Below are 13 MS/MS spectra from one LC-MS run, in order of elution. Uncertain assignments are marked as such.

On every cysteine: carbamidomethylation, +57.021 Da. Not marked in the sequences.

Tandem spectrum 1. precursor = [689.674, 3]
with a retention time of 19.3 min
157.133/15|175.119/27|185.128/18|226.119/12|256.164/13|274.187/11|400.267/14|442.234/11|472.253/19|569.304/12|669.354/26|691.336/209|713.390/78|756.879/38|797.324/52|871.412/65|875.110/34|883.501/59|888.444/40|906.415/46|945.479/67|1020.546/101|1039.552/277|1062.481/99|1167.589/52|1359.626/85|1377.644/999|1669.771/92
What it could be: {"ALAAAGCDVSMHGLPTDRPK": "high"}
Assignments:
157.133/15 (a2)|175.119/27 (n/a)|185.128/18 (b2)|226.119/12 (n/a)|256.164/13 (b3)|274.187/11 (n/a)|400.267/14 (y3)|442.234/11 (n/a)|472.253/19 (n/a)|569.304/12 (n/a)|669.354/26 (y12^2)|691.336/209 (n/a)|713.390/78 (y6)|756.879/38 (n/a)|797.324/52 (n/a)|871.412/65 (n/a)|875.110/34 (n/a)|883.501/59 (y8)|888.444/40 (n/a)|906.415/46 (y17^2)|945.479/67 (n/a)|1020.546/101 (y9)|1039.552/277 (n/a)|1062.481/99 (n/a)|1167.589/52 (n/a)|1359.626/85 (n/a)|1377.644/999 (n/a)|1669.771/92 (y15)

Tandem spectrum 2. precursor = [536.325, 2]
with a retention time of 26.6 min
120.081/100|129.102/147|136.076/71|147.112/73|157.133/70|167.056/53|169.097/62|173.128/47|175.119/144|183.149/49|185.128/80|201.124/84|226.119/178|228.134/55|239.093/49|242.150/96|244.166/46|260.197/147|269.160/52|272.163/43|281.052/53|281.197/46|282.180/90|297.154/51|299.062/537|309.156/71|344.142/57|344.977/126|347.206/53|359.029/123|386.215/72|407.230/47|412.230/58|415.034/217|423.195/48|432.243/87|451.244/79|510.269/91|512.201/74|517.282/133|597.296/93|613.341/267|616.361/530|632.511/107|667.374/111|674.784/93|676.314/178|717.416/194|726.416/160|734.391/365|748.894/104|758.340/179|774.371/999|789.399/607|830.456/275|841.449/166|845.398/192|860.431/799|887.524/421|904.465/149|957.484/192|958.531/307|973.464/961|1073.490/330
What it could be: {"LAGLTPLASTK": "high"}
Assignments:
120.081/100 (n/a)|129.102/147 (y1-H2O)|136.076/71 (n/a)|147.112/73 (y1)|157.133/70 (a2)|167.056/53 (n/a)|169.097/62 (n/a)|173.128/47 (n/a)|175.119/144 (n/a)|183.149/49 (n/a)|185.128/80 (b2)|201.124/84 (n/a)|226.119/178 (n/a)|228.134/55 (n/a)|239.093/49 (n/a)|242.150/96 (b3)|244.166/46 (n/a)|260.197/147 (n/a)|269.160/52 (n/a)|272.163/43 (n/a)|281.052/53 (n/a)|281.197/46 (n/a)|282.180/90 (n/a)|297.154/51 (n/a)|299.062/537 (n/a)|309.156/71 (n/a)|344.142/57 (n/a)|344.977/126 (n/a)|347.206/53 (n/a)|359.029/123 (n/a)|386.215/72 (n/a)|407.230/47 (n/a)|412.230/58 (n/a)|415.034/217 (n/a)|423.195/48 (n/a)|432.243/87 (n/a)|451.244/79 (n/a)|510.269/91 (n/a)|512.201/74 (n/a)|517.282/133 (n/a)|597.296/93 (n/a)|613.341/267 (n/a)|616.361/530 (y6)|632.511/107 (n/a)|667.374/111 (n/a)|674.784/93 (n/a)|676.314/178 (n/a)|717.416/194 (y7)|726.416/160 (n/a)|734.391/365 (n/a)|748.894/104 (n/a)|758.340/179 (n/a)|774.371/999 (n/a)|789.399/607 (n/a)|830.456/275 (n/a)|841.449/166 (n/a)|845.398/192 (n/a)|860.431/799 (n/a)|887.524/421 (y9)|904.465/149 (n/a)|957.484/192 (n/a)|958.531/307 (n/a)|973.464/961 (n/a)|1073.490/330 (n/a)

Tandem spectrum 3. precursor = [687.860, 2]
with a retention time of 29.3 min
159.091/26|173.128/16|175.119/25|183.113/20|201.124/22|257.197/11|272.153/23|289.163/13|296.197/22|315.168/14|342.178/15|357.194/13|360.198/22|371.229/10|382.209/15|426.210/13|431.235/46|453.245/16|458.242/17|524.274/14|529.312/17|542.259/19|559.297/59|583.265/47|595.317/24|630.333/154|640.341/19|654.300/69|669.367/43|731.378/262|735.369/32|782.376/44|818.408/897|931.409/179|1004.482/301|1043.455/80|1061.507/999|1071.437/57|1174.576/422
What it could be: {"VTLGWSTAQAAGGR": "very high"}
Assignments:
159.091/26 (immonium W)|173.128/16 (a2)|175.119/25 (y1)|183.113/20 (b2-H2O)|201.124/22 (b2)|257.197/11 (n/a)|272.153/23 (n/a)|289.163/13 (y3)|296.197/22 (b3-H2O)|315.168/14 (n/a)|342.178/15 (int AQAA)|357.194/13 (y8-H2O^2)|360.198/22 (y4)|371.229/10 (b4)|382.209/15 (n/a)|426.210/13 (n/a)|431.235/46 (y5)|453.245/16 (n/a)|458.242/17 (int TLGW)|524.274/14 (n/a)|529.312/17 (n/a)|542.259/19 (y6-NH3)|559.297/59 (y6)|583.265/47 (n/a)|595.317/24 (n/a)|630.333/154 (y7)|640.341/19 (n/a)|654.300/69 (n/a)|669.367/43 (n/a)|731.378/262 (y8)|735.369/32 (n/a)|782.376/44 (n/a)|818.408/897 (y9)|931.409/179 (n/a)|1004.482/301 (y10)|1043.455/80 (n/a)|1061.507/999 (y11)|1071.437/57 (n/a)|1174.576/422 (y12)
Probable co-eluting peptide: NSLENYAYNMR, 2+, precursor 687.81. Ions: 315.168 b3, 583.265 y4, 654.300 y5, 931.409 y7

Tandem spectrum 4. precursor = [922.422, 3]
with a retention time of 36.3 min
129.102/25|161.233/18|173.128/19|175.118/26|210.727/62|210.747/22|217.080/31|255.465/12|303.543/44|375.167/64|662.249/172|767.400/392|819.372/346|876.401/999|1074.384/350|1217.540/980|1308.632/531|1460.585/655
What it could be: {"ISLDTNLCM[Oxidation]IKENPEDGPSCAATGR": "low"}
Assignments:
129.102/25 (n/a)|161.233/18 (n/a)|173.128/19 (a2)|175.118/26 (y1)|210.727/62 (n/a)|210.747/22 (n/a)|217.080/31 (int DT)|255.465/12 (n/a)|303.543/44 (n/a)|375.167/64 (n/a)|662.249/172 (n/a)|767.400/392 (n/a)|819.372/346 (y8)|876.401/999 (y9)|1074.384/350 (n/a)|1217.540/980 (y12)|1308.632/531 (n/a)|1460.585/655 (y14)

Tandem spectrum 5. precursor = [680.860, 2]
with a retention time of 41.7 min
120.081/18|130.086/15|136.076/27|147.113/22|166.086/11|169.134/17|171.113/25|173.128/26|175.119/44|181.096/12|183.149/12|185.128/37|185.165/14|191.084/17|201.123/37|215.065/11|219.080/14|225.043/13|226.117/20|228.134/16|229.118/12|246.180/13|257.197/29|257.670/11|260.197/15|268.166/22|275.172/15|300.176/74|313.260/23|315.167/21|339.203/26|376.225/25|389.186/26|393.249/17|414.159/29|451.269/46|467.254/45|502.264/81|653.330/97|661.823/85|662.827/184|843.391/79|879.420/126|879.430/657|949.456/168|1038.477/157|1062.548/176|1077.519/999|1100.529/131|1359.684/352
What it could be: {"LAVPTPESDYLR": "very high"}
Assignments:
120.081/18 (n/a)|130.086/15 (n/a)|136.076/27 (immonium Y)|147.113/22 (n/a)|166.086/11 (n/a)|169.134/17 (n/a)|171.113/25 (n/a)|173.128/26 (n/a)|175.119/44 (y1)|181.096/12 (n/a)|183.149/12 (n/a)|185.128/37 (b2)|185.165/14 (n/a)|191.084/17 (n/a)|201.123/37 (n/a)|215.065/11 (n/a)|219.080/14 (n/a)|225.043/13 (n/a)|226.117/20 (n/a)|228.134/16 (n/a)|229.118/12 (n/a)|246.180/13 (n/a)|257.197/29 (n/a)|257.670/11 (n/a)|260.197/15 (n/a)|268.166/22 (int AVP)|275.172/15 (n/a)|300.176/74 (n/a)|313.260/23 (n/a)|315.167/21 (n/a)|339.203/26 (n/a)|376.225/25 (n/a)|389.186/26 (n/a)|393.249/17 (n/a)|414.159/29 (n/a)|451.269/46 (y3)|467.254/45 (n/a)|502.264/81 (n/a)|653.330/97 (y5)|661.823/85 (n/a)|662.827/184 (n/a)|843.391/79 (n/a)|879.420/126 (y7)|879.430/657 (n/a)|949.456/168 (n/a)|1038.477/157 (n/a)|1062.548/176 (n/a)|1077.519/999 (y9)|1100.529/131 (n/a)|1359.684/352 (n/a)

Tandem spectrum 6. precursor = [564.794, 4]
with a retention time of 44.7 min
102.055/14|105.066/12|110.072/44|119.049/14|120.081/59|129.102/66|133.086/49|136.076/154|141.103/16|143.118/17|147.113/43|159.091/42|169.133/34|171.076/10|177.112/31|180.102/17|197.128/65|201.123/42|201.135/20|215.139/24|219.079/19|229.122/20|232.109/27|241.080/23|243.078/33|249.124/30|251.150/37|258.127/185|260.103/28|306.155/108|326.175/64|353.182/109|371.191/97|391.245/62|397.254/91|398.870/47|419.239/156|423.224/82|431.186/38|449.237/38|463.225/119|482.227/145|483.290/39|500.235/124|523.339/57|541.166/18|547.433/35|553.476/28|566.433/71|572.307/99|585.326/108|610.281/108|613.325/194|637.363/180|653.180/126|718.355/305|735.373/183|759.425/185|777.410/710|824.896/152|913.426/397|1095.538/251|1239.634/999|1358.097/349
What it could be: {"ELQELIQYPVEHPEKFEK": "high"}
Assignments:
102.055/14 (a1)|105.066/12 (n/a)|110.072/44 (immonium H)|119.049/14 (n/a)|120.081/59 (immonium F)|129.102/66 (y1-H2O)|133.086/49 (n/a)|136.076/154 (immonium Y)|141.103/16 (n/a)|143.118/17 (n/a)|147.113/43 (y1)|159.091/42 (n/a)|169.133/34 (n/a)|171.076/10 (n/a)|177.112/31 (n/a)|180.102/17 (n/a)|197.128/65 (n/a)|201.123/42 (n/a)|201.135/20 (n/a)|215.139/24 (a2)|219.079/19 (n/a)|229.122/20 (n/a)|232.109/27 (n/a)|241.080/23 (n/a)|243.078/33 (n/a)|249.124/30 (n/a)|251.150/37 (n/a)|258.127/185 (n/a)|260.103/28 (n/a)|306.155/108 (n/a)|326.175/64 (n/a)|353.182/109 (b3-H2O)|371.191/97 (b3)|391.245/62 (n/a)|397.254/91 (n/a)|398.870/47 (n/a)|419.239/156 (n/a)|423.224/82 (y3)|431.186/38 (n/a)|449.237/38 (n/a)|463.225/119 (n/a)|482.227/145 (b4-H2O)|483.290/39 (n/a)|500.235/124 (b4)|523.339/57 (n/a)|541.166/18 (n/a)|547.433/35 (n/a)|553.476/28 (n/a)|566.433/71 (n/a)|572.307/99 (n/a)|585.326/108 (a5)|610.281/108 (n/a)|613.325/194 (b5)|637.363/180 (n/a)|653.180/126 (n/a)|718.355/305 (n/a)|735.373/183 (n/a)|759.425/185 (n/a)|777.410/710 (y6)|824.896/152 (n/a)|913.426/397 (n/a)|1095.538/251 (n/a)|1239.634/999 (y10)|1358.097/349 (n/a)

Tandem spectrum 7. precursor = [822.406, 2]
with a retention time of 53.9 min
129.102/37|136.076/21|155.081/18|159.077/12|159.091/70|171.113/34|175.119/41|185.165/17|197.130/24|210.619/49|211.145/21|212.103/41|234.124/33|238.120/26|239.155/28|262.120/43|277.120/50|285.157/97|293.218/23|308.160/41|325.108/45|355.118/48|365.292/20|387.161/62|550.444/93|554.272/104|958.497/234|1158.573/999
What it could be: {"EAWVAEQEALEAAAR": "high"}
Assignments:
129.102/37 (n/a)|136.076/21 (n/a)|155.081/18 (n/a)|159.077/12 (n/a)|159.091/70 (immonium W)|171.113/34 (int VA)|175.119/41 (y1)|185.165/17 (n/a)|197.130/24 (n/a)|210.619/49 (n/a)|211.145/21 (n/a)|212.103/41 (n/a)|234.124/33 (n/a)|238.120/26 (n/a)|239.155/28 (n/a)|262.120/43 (n/a)|277.120/50 (n/a)|285.157/97 (n/a)|293.218/23 (n/a)|308.160/41 (n/a)|325.108/45 (n/a)|355.118/48 (n/a)|365.292/20 (n/a)|387.161/62 (b3)|550.444/93 (n/a)|554.272/104 (n/a)|958.497/234 (y9)|1158.573/999 (y11)

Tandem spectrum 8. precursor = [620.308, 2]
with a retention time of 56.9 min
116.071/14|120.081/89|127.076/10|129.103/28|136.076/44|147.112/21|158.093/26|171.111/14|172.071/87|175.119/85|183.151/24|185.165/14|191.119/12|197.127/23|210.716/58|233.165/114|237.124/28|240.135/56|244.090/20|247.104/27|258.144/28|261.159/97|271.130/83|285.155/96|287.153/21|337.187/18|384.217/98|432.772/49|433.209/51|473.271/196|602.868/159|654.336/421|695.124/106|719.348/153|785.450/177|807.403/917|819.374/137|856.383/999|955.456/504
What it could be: {"GNLVSDFGFGAR": "high"}
Assignments:
116.071/14 (n/a)|120.081/89 (immonium F)|127.076/10 (n/a)|129.103/28 (n/a)|136.076/44 (n/a)|147.112/21 (n/a)|158.093/26 (y1-NH3)|171.111/14 (n/a)|172.071/87 (b2)|175.119/85 (y1)|183.151/24 (n/a)|185.165/14 (n/a)|191.119/12 (n/a)|197.127/23 (n/a)|210.716/58 (n/a)|233.165/114 (n/a)|237.124/28 (n/a)|240.135/56 (n/a)|244.090/20 (n/a)|247.104/27 (n/a)|258.144/28 (n/a)|261.159/97 (n/a)|271.130/83 (n/a)|285.155/96 (b3)|287.153/21 (n/a)|337.187/18 (n/a)|384.217/98 (b4)|432.772/49 (n/a)|433.209/51 (n/a)|473.271/196 (n/a)|602.868/159 (n/a)|654.336/421 (y6)|695.124/106 (n/a)|719.348/153 (n/a)|785.450/177 (n/a)|807.403/917 (n/a)|819.374/137 (n/a)|856.383/999 (y8)|955.456/504 (y9)

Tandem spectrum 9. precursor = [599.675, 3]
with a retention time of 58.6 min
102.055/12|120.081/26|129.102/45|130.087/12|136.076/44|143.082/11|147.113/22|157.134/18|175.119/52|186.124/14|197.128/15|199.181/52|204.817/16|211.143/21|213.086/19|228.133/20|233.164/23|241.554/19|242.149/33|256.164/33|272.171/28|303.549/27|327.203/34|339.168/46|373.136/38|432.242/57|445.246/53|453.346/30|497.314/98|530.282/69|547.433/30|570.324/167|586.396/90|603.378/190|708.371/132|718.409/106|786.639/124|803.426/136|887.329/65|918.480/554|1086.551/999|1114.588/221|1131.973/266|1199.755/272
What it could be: {"IQTQVLPVAEDTITIR": "high"}
Assignments:
102.055/12 (immonium E)|120.081/26 (n/a)|129.102/45 (n/a)|130.087/12 (n/a)|136.076/44 (n/a)|143.082/11 (n/a)|147.113/22 (n/a)|157.134/18 (n/a)|175.119/52 (y1)|186.124/14 (y3-H2O^2)|197.128/15 (n/a)|199.181/52 (n/a)|204.817/16 (n/a)|211.143/21 (n/a)|213.086/19 (n/a)|228.133/20 (n/a)|233.164/23 (n/a)|241.554/19 (n/a)|242.149/33 (b2)|256.164/33 (n/a)|272.171/28 (n/a)|303.549/27 (n/a)|327.203/34 (n/a)|339.168/46 (n/a)|373.136/38 (n/a)|432.242/57 (n/a)|445.246/53 (n/a)|453.346/30 (n/a)|497.314/98 (n/a)|530.282/69 (n/a)|547.433/30 (n/a)|570.324/167 (b5)|586.396/90 (n/a)|603.378/190 (y5)|708.371/132 (n/a)|718.409/106 (y6)|786.639/124 (n/a)|803.426/136 (n/a)|887.329/65 (n/a)|918.480/554 (y8)|1086.551/999 (n/a)|1114.588/221 (n/a)|1131.973/266 (n/a)|1199.755/272 (n/a)

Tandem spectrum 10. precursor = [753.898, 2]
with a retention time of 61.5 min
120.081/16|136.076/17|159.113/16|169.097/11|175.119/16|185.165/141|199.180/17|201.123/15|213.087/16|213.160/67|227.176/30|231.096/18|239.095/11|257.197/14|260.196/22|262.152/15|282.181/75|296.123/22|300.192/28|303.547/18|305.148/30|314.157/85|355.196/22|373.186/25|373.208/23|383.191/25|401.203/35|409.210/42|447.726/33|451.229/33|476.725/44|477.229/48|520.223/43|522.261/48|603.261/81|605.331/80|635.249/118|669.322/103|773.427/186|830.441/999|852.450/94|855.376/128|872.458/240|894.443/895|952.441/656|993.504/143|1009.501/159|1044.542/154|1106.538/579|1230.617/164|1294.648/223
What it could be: {"VISVDVPQFM[Oxidation]DLK": "very high"}
Assignments:
120.081/16 (immonium F)|136.076/17 (n/a)|159.113/16 (n/a)|169.097/11 (n/a)|175.119/16 (n/a)|185.165/141 (a2)|199.180/17 (n/a)|201.123/15 (n/a)|213.087/16 (n/a)|213.160/67 (b2)|227.176/30 (n/a)|231.096/18 (n/a)|239.095/11 (n/a)|257.197/14 (n/a)|260.196/22 (y2)|262.152/15 (n/a)|282.181/75 (b3-H2O)|296.123/22 (n/a)|300.192/28 (b3)|303.547/18 (n/a)|305.148/30 (n/a)|314.157/85 (n/a)|355.196/22 (n/a)|373.186/25 (int PQF)|373.208/23 (n/a)|383.191/25 (n/a)|401.203/35 (int SVDV)|409.210/42 (n/a)|447.726/33 (y7^2)|451.229/33 (n/a)|476.725/44 (n/a)|477.229/48 (n/a)|520.223/43 (int PQFM[Oxidation])|522.261/48 (y4)|603.261/81 (n/a)|605.331/80 (y5-CH4SO)|635.249/118 (int PQFM[Oxidation]D)|669.322/103 (y5)|773.427/186 (n/a)|830.441/999 (y7-CH4SO)|852.450/94 (n/a)|855.376/128 (n/a)|872.458/240 (n/a)|894.443/895 (y7)|952.441/656 (n/a)|993.504/143 (y8)|1009.501/159 (n/a)|1044.542/154 (y9-CH4SO)|1106.538/579 (n/a)|1230.617/164 (n/a)|1294.648/223 (y11)

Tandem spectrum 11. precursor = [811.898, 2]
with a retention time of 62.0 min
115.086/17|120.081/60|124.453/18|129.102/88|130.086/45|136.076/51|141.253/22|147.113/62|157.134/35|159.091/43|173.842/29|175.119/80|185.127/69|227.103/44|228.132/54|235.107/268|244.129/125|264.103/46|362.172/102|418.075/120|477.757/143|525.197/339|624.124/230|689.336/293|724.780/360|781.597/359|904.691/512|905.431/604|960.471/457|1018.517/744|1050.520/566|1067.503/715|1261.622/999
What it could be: {"DFVSGVLSEEELGNK": "high"}
Assignments:
115.086/17 (n/a)|120.081/60 (immonium F)|124.453/18 (n/a)|129.102/88 (y1-H2O)|130.086/45 (y1-NH3)|136.076/51 (n/a)|141.253/22 (n/a)|147.113/62 (y1)|157.134/35 (n/a)|159.091/43 (n/a)|173.842/29 (n/a)|175.119/80 (n/a)|185.127/69 (n/a)|227.103/44 (n/a)|228.132/54 (n/a)|235.107/268 (a2)|244.129/125 (y2-NH3)|264.103/46 (n/a)|362.172/102 (b3)|418.075/120 (n/a)|477.757/143 (n/a)|525.197/339 (n/a)|624.124/230 (n/a)|689.336/293 (y6)|724.780/360 (n/a)|781.597/359 (n/a)|904.691/512 (n/a)|905.431/604 (y8)|960.471/457 (n/a)|1018.517/744 (y9)|1050.520/566 (n/a)|1067.503/715 (n/a)|1261.622/999 (y12)

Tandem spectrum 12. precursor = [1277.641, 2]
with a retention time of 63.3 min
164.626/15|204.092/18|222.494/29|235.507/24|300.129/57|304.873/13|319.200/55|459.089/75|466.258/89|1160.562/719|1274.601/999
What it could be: {"GPVQNLDDHLANPTVNNAFAFATK": "low"}
Assignments:
164.626/15 (n/a)|204.092/18 (n/a)|222.494/29 (n/a)|235.507/24 (n/a)|300.129/57 (int NNA)|304.873/13 (n/a)|319.200/55 (y3)|459.089/75 (n/a)|466.258/89 (y4)|1160.562/719 (b11)|1274.601/999 (b12)

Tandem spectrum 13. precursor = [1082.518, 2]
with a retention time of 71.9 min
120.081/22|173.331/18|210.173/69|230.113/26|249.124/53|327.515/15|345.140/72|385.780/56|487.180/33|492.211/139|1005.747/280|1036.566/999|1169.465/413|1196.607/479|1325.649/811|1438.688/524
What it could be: {"FTQDYAIECPSTGSLFSLK": "high"}
Assignments:
120.081/22 (immonium F)|173.331/18 (n/a)|210.173/69 (n/a)|230.113/26 (int TQ)|249.124/53 (b2)|327.515/15 (n/a)|345.140/72 (int TQD)|385.780/56 (n/a)|487.180/33 (n/a)|492.211/139 (b4)|1005.747/280 (n/a)|1036.566/999 (y10)|1169.465/413 (n/a)|1196.607/479 (y11)|1325.649/811 (y12)|1438.688/524 (n/a)

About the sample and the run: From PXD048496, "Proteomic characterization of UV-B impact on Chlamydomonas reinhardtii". Sample source (organism): Chlamydomonas reinhardtii. Conditions of this sample: material: cells, membrane-enriched pellet; treatment: control (UV-B blocked); time: 16 h; medium: High Salt Medium. Protein digestion was performed with trypsin. Acquisition was done on Q Exactive HF.